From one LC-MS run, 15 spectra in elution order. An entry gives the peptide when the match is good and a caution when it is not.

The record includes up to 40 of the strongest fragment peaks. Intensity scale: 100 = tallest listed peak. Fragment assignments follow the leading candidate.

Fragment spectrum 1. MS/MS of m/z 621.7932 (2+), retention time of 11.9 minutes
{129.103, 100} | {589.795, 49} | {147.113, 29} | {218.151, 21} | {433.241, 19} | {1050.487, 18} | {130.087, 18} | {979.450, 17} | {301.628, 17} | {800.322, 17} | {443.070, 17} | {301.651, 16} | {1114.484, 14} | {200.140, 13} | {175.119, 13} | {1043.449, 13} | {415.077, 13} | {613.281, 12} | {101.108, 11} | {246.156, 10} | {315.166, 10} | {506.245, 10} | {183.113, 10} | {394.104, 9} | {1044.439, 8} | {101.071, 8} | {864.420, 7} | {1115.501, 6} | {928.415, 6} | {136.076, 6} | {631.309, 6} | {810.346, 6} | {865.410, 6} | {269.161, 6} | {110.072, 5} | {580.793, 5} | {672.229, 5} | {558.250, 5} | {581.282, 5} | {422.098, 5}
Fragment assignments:
- Imm-Q, 101.071
- a1+, 101.108
- y1-H2O+, 129.103
- y1-NH3+, 130.087
- y1+, 147.113
- b2-NH3+, 183.113
- b2+, 200.140
- y2+, 218.151
- b3+, 315.166
- y4+, 433.241
- precursor-CH4SO++, 589.795
- precursor-NH3++, 613.281
- b7+, 810.346
- y8-CH4SO+, 864.420
- y8+, 928.415
- y9-CH4SO+, 979.450
- y9+, 1043.449
- y10-CH4SO+, 1050.487
- y10+, 1114.484
Putative peptide: KAN(+0.98)SFM(+15.99)NSQAK (0.95)
Elemental formula: C51H83N15O19S; Backbone bonds with an ion: 6 of 10; Observed mass: 1241.572 Da

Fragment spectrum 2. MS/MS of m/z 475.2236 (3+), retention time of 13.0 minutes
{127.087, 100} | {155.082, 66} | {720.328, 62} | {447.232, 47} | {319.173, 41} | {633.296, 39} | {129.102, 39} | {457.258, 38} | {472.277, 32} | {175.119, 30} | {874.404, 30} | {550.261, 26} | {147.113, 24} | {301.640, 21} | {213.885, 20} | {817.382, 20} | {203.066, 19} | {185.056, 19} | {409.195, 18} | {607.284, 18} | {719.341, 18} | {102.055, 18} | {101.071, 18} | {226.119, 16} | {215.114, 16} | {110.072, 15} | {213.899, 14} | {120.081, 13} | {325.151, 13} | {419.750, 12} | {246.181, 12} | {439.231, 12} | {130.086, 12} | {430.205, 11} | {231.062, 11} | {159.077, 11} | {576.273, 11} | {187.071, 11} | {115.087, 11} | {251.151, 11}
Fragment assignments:
- Imm-Q, 101.071
- Imm-E, 102.055
- a2+, 127.087
- b2+, 155.082
- internal GE-CO, 159.077
- y1+, 175.119
- internal GE, 187.071
- y4-H2O++, 215.114
- internal PQ, 226.119
- y3+, 319.173
- b4+, 325.151
- y8++, 409.195
- y4-NH3+, 430.205
- y4+, 447.232
- b6+, 550.261
- y5+, 576.273
- b7+, 607.284
- y6+, 633.296
- y7+, 720.328
- y8+, 817.382
- y9+, 874.404
Putative peptide: GPP(+15.99)GPQGPSGEQGSR (0.70)
Observed mass: 1422.649 Da

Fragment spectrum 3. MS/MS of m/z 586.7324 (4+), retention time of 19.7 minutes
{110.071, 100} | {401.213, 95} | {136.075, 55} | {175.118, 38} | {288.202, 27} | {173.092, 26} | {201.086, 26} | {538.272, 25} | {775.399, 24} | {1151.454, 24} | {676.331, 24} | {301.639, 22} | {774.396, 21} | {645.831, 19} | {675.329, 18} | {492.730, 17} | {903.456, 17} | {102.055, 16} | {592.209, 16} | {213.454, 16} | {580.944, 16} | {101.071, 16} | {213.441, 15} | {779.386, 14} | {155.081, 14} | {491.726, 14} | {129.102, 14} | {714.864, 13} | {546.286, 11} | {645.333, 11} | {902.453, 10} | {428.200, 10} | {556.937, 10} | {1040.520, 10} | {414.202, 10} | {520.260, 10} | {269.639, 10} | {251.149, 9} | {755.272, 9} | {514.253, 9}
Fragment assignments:
- Imm-E, 102.055
- Imm-H, 110.071
- Imm-Y, 136.075
- internal GP, 155.081
- y1+, 175.118
- y4++, 269.639
- y3+, 401.213
- y4-H2O+, 520.260
- y4+, 538.272
- b5+, 592.209
- b6+, 755.272
Putative peptide: DDHSHYPDYHGPYAC(+47.98)HPER (0.35)
Observed mass: 2342.900 Da

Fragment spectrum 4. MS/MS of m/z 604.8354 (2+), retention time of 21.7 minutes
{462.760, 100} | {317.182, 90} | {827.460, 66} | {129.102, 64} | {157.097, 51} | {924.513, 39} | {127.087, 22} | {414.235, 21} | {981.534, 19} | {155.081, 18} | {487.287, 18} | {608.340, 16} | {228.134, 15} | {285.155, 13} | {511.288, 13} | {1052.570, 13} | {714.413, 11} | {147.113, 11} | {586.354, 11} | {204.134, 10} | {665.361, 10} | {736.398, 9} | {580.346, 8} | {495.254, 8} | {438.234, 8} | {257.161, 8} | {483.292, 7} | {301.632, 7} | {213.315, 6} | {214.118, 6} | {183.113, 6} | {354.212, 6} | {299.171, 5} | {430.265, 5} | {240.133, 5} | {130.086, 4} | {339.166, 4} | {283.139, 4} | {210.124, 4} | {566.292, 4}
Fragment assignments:
- internal GP-CO, 127.087
- a2+, 129.102
- y1-NH3+, 130.086
- y1+, 147.113
- internal GP, 155.081
- b2+, 157.097
- y2+, 204.134
- b3-H2O+, 210.124
- b3+, 228.134
- a4+, 257.161
- b4+, 285.155
- y3-H2O+, 299.171
- y3+, 317.182
- internal AGPP(+15.99), 339.166
- y9++, 414.235
- y4+, 430.265
- internal PP(+15.99)GAV, 438.234
- y10++, 462.760
- y5+, 487.287
- b6+, 495.254
- internal P(+15.99)GAVGL, 511.288
- y6+, 586.354
- y8+, 714.413
- y9+, 827.460
- y10+, 924.513
- y11+, 981.534
- y12+, 1052.570
Putative peptide: GVAGPP(+15.99)GAVGLP(+15.99)GK (0.75)
Observed mass: 1207.656 Da

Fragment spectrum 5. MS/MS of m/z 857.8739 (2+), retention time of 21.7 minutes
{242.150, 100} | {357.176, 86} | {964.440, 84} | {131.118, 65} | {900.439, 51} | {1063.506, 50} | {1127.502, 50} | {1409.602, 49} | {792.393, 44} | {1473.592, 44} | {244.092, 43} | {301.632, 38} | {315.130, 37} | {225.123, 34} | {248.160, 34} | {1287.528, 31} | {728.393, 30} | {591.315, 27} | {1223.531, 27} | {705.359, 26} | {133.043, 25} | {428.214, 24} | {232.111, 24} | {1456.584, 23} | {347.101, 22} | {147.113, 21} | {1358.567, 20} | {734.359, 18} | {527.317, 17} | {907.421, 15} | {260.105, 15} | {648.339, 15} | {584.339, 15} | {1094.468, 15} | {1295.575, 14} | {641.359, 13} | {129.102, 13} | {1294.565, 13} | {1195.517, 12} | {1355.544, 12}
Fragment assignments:
- y1-H2O+, 129.102
- Imm-C(cam), 133.043
- y1+, 147.113
- b2-NH3+, 225.123
- b2+, 242.150
- internal QD, 244.092
- y2+, 248.160
- internal QDA, 315.130
- internal DAC(+57.02), 347.101
- b3+, 357.176
- b4+, 428.214
- y5-CH4SO+, 527.317
- y6-CH4SO+, 584.339
- y5+, 591.315
- y7-CH4SO+, 641.359
- y6+, 648.339
- y7+, 705.359
- y8-CH4SO+, 728.393
- y8+, 792.393
- y10-CH4SO+, 900.439
- y9+, 907.421
- y10+, 964.440
- y11-CH4SO+, 1063.506
- y11+, 1127.502
- y12-CH4SO+, 1223.531
- y12+, 1287.528
- y13-CH4SO+, 1294.565
- y13-CH4SO+ isotope, 1295.575
- y13+, 1358.567
- y14-CH4SO+, 1409.602
- y14+, 1473.592
Putative peptide: IQDAC(+57.02)YGDSGGPM(+15.99)VTK (0.75) / IQDAC(+57.02)YGDSGGP(+15.99)MVTK (0.25)
Same sequence; the site is what is uncertain.
Observed mass: 1713.733 Da

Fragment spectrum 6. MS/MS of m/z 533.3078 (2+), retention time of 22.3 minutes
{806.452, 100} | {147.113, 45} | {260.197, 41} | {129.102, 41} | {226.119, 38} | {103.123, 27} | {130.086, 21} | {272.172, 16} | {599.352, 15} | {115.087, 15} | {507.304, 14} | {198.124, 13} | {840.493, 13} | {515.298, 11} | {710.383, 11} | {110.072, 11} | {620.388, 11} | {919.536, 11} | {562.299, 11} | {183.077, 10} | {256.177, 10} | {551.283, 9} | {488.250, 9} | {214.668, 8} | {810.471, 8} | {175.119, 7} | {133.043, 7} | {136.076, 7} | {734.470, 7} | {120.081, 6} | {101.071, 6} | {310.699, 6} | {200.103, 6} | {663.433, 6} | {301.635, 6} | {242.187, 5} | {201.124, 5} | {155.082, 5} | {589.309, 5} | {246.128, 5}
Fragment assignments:
- Imm-Q, 101.071
- y1-H2O+, 129.102
- y1-NH3+, 130.086
- y1+, 147.113
- a2+, 198.124
- b2+, 226.119
- y2-H2O+, 242.187
- y2+, 260.197
- y6+, 599.352
- y7-NH3+, 710.383
- y8+, 840.493
Putative peptide: (+26.02)-AQIQGPANIK (0.40)
Observed mass: 1064.601 Da

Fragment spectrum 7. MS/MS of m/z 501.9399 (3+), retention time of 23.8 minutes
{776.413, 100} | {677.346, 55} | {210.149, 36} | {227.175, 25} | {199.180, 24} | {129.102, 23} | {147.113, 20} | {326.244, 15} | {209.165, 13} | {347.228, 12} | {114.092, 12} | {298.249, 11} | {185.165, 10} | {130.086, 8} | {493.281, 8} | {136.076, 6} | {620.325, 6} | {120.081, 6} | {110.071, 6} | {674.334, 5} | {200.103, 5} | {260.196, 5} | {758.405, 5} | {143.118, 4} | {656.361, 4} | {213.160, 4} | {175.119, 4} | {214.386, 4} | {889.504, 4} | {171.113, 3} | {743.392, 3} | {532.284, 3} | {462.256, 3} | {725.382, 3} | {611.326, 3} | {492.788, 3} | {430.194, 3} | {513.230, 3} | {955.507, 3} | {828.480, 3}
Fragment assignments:
- y1-H2O+, 129.102
- y1-NH3+, 130.086
- Imm-Y, 136.076
- a2+, 143.118
- y1+, 147.113
- b2+, 171.113
- y4+, 462.256
- y6+, 674.334
- y9+, 955.507
Putative peptide: VASYKPAIPDEVSK (0.85)
Elemental formula: C68H110N16O22; Backbone bonds with an ion: 5 of 13; Observed mass: 1502.798 Da

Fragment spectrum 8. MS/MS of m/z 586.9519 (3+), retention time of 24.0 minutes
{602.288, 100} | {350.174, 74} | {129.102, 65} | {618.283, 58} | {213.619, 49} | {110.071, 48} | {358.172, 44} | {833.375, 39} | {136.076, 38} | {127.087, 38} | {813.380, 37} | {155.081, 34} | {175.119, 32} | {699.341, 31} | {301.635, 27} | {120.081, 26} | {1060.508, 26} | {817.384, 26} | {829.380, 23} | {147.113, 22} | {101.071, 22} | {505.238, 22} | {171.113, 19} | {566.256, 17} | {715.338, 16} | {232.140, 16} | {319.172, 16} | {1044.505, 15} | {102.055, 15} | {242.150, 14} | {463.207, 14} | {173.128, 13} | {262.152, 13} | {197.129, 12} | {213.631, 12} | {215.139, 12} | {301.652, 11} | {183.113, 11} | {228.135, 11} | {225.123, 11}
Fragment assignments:
- Imm-E, 102.055
- a2+, 127.087
- b2+, 155.081
- internal GL, 171.113
- y1+, 175.119
- internal GLG, 228.135
- y2+, 232.140
- y6++, 301.652
- y3+, 319.172
- y7++, 350.174
- y5+, 505.238
- b7+, 566.256
- y6+, 602.288
- y7+, 699.341
- y9+, 813.380
- b10+, 833.375
- b13+, 1060.508
Putative peptide: GPP(+15.99)GPSGPP(+15.99)GLGGPPGESGR (0.45) / GPP(+15.99)GPSGPPGLGGPP(+15.99)GESGR (0.15)
Same sequence; the site is what is uncertain.
Observed mass: 1757.834 Da

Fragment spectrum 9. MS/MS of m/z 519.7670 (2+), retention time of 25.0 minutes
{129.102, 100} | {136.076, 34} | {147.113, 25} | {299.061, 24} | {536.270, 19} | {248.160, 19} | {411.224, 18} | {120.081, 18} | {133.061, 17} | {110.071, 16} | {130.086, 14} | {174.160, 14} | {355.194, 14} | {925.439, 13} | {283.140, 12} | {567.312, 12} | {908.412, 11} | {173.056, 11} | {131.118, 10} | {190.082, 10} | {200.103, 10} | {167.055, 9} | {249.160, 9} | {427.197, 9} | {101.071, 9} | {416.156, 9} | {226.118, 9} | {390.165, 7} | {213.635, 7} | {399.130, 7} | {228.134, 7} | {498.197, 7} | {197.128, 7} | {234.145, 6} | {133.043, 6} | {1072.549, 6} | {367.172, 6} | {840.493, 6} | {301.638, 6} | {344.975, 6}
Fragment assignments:
- Imm-F, 120.081
- y1-H2O+, 129.102
- y1-NH3+, 130.086
- Imm-Y, 136.076
- y1+, 147.113
- b2+, 228.134
- y2+, 248.160
- y3+, 411.224
- internal NN(-17.03)FG, 416.156
- y5+, 567.312
- y8-NH3+, 908.412
- y8+, 925.439
Putative peptide: INN(-17.03)FGVYTK (0.70)
Observed mass: 1037.519 Da

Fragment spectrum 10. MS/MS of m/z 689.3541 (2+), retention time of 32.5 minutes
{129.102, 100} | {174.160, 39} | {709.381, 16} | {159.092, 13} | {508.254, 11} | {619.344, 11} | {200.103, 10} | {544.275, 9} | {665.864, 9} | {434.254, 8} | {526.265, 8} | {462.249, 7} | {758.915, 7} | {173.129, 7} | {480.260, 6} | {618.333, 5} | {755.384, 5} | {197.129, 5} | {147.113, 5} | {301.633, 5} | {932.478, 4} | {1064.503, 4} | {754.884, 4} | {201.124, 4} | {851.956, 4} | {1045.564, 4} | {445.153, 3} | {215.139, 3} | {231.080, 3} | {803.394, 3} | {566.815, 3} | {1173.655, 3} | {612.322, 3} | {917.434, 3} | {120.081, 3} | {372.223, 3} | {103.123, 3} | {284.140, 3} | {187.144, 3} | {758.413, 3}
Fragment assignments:
- Imm-F, 120.081
- y1-H2O+, 129.102
- y1+, 147.113
- a2+, 187.144
- b2-H2O+, 197.129
- b2+, 215.139
- y7+, 803.394
- y8+, 917.434
- y9+, 1064.503
Putative peptide: LTVFNAN(+0.98)DNQIK (0.40) / LTVFNANDN(+0.98)QIK (0.35) / LTVFNANDNQ(+0.98)IK (0.05)
Same sequence; the site is what is uncertain.
Source protein: Mimecan (ogn.S, Q66KZ5); Protein's organism: Xenopus laevis; Observed mass: 1376.694 Da

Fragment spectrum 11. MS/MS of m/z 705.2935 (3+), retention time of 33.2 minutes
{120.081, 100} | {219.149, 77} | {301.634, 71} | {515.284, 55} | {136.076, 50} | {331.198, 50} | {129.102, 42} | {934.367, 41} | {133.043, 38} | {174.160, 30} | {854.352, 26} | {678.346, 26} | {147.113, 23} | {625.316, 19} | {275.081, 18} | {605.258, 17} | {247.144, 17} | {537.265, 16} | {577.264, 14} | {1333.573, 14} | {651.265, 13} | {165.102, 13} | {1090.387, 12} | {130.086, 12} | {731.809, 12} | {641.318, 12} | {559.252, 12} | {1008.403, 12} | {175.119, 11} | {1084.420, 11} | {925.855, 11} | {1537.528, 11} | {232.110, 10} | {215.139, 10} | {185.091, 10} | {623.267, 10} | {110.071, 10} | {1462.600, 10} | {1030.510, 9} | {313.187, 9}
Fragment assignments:
- Imm-F, 120.081
- y1-H2O+, 129.102
- y1-NH3+, 130.086
- Imm-C(cam), 133.043
- Imm-Y, 136.076
- y1+, 147.113
- internal PS, 185.091
- a2+, 219.149
- b2+, 247.144
- internal C(+57.02)N, 275.081
- y3-H2O+, 313.187
- y3+, 331.198
- y5+, 515.284
- y10++, 577.264
- y6+, 678.346
- y13++, 731.809
- y15++, 854.352
- y16-NH3++, 925.855
- y16++, 934.367
- b9+, 1090.387
- y13+, 1462.600
Putative peptide: VFC(+57.02)NMETGESC(+57.02)VYPSPSK plus a sodium ion in place of a proton (+21.982 Da), site not determined (0.90)
Observed mass: 2112.859 Da

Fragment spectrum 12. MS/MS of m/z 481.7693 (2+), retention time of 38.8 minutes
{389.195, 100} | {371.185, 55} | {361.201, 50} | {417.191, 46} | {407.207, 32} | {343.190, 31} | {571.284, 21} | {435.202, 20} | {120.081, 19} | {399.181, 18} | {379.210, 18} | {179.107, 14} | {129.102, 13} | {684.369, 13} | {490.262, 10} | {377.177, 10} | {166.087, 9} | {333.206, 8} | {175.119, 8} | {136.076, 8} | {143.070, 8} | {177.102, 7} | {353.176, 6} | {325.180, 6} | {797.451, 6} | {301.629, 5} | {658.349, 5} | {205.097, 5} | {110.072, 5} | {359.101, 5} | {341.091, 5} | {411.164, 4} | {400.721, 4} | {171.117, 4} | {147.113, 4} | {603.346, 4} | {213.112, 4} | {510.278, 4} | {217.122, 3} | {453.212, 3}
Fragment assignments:
- Imm-F, 120.081
- y1+, 166.087
- b5+, 571.284
- b6+, 684.369
- b7+, 797.451
Putative peptide: TRPTDILF (0.50)
Observed mass: 961.524 Da

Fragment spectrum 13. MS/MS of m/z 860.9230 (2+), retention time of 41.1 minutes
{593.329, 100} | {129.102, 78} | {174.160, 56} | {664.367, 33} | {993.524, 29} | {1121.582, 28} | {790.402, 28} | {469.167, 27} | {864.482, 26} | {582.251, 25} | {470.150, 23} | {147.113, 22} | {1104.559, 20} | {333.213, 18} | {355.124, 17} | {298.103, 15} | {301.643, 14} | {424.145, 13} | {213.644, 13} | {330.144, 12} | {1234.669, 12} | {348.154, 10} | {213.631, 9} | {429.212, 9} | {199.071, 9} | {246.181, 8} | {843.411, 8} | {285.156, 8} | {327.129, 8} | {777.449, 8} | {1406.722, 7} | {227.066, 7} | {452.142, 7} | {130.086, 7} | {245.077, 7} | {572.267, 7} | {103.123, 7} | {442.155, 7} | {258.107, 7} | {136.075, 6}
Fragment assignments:
- y1-H2O+, 129.102
- y1-NH3+, 130.086
- Imm-Y, 136.075
- y1+, 147.113
- b2-H2O+, 227.066
- b2+, 245.077
- y2+, 246.181
- internal QE, 258.107
- internal GNL, 285.156
- b3-H2O+, 298.103
- internal PYS-H2O, 330.144
- y3+, 333.213
- internal PYS, 348.154
- b4-H2O+, 355.124
- b5-H2O+, 469.167
- b5-NH3+, 470.150
- b6-H2O+, 582.251
- y5+, 593.329
- y6+, 664.367
- y7+, 777.449
- y8+, 864.482
- y9+, 993.524
- y10-NH3+, 1104.559
- y10+, 1121.582
- y11+, 1234.669
Putative peptide: EN(+0.98)AGNLQESLAPYSVK (0.98)
Elemental formula: C74H117N19O28; Backbone bonds with an ion: 11 of 15; Observed mass: 1719.831 Da

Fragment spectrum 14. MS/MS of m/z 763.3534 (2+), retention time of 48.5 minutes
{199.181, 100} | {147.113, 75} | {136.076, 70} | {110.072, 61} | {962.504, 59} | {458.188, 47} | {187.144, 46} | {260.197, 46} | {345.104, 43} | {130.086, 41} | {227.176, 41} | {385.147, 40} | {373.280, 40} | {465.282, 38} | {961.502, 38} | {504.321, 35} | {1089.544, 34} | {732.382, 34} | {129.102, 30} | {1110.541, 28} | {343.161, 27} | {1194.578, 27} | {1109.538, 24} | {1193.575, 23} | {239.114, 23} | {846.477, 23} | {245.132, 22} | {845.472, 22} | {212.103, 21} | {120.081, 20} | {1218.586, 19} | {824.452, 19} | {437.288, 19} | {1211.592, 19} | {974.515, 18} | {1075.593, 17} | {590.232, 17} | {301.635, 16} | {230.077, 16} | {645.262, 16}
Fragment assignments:
- Imm-Y, 136.076
- y6+, 732.382
- y7+, 845.472
- y7+ isotope, 846.477
- y8+, 974.515
- y9+, 1089.544
- y10+, 1218.586
Putative peptide: SGYEDELSEVLER (0.90)
Elemental formula: C64H100N16O27; Backbone bonds with an ion: 5 of 12; Observed mass: 1524.692 Da; Cleavage: one end was not made by the enzyme

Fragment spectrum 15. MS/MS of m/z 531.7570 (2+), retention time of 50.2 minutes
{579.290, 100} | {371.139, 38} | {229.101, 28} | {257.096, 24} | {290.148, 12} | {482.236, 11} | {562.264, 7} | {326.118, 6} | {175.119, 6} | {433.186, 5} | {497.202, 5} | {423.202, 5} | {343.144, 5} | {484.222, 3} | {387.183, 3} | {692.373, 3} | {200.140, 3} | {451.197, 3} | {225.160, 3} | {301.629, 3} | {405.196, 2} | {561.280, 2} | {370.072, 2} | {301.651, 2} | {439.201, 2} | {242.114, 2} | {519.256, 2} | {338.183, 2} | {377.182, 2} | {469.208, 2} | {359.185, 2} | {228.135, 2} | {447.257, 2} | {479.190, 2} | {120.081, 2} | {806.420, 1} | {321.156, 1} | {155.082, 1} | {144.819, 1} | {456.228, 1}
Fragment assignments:
- internal PG, 155.082
- y1+, 175.119
- internal LN-CO, 200.140
- internal LN, 228.135
- a2+, 229.101
- internal PGS, 242.114
- b2+, 257.096
- y5++, 290.148
- y2-NH3+, 321.156
- y2+, 338.183
- a3+, 343.144
- b3+, 371.139
- a4+, 456.228
- y4+, 482.236
- b4+, 484.222
- y5-H2O+, 561.280
- y5-NH3+, 562.264
- y5+, 579.290
- y6+, 692.373
- y7+, 806.420
Putative peptide: C(+39.99)LNLPGSYR (0.30) / C(+39.99)INIPGSYR (0.30) / C(+39.99)LNIPGSYR (0.10)
The I/L forms fit the peaks equally well.
Observed mass: 1061.499 Da

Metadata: The origin of the sample is Xenopus laevis. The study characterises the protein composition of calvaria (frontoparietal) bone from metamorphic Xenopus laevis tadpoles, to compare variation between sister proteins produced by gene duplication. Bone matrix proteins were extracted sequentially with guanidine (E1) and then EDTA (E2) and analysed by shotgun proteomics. Recorded for this sample: material: calvaria bone (frontoparietal); time: stage NF60 (metamorphic tadpole). For digestion, trypsin was used. Instrument: Q Exactive HF-X; fragmentation: HCD.